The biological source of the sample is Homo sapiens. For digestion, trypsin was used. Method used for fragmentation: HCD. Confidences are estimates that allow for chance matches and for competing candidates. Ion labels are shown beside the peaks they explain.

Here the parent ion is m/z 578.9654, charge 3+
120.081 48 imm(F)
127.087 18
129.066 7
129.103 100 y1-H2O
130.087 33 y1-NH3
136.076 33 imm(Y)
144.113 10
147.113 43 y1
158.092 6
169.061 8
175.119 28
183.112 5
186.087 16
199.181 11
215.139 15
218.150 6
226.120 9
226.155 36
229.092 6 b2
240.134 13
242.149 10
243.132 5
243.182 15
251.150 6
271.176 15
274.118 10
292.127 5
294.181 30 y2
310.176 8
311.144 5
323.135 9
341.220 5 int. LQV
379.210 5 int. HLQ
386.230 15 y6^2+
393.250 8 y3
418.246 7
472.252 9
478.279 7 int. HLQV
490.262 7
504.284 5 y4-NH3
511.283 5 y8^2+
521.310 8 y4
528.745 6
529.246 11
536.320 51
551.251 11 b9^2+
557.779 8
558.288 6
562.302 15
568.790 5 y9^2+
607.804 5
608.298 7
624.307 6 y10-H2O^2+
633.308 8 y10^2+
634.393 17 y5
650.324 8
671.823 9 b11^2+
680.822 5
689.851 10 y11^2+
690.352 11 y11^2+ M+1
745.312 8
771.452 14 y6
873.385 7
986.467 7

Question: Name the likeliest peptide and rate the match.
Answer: [+43.0058]-GQKLEDSYHLQVFK - very strong, 99%

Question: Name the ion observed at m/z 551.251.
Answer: The peak at m/z 551.251 belongs to b9^2+, i.e. the first 9 residues (GQKLEDSYH), charge 2+.

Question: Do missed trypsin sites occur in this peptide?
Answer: Total missed: 1 (after K3).

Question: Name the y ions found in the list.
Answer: y1, y2, y3, y4, y5, y6, y8, y9, y10 and y11.

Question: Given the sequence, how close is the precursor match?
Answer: The calculated value is m/z 578.9652, and the resulting error is +0.4 ppm.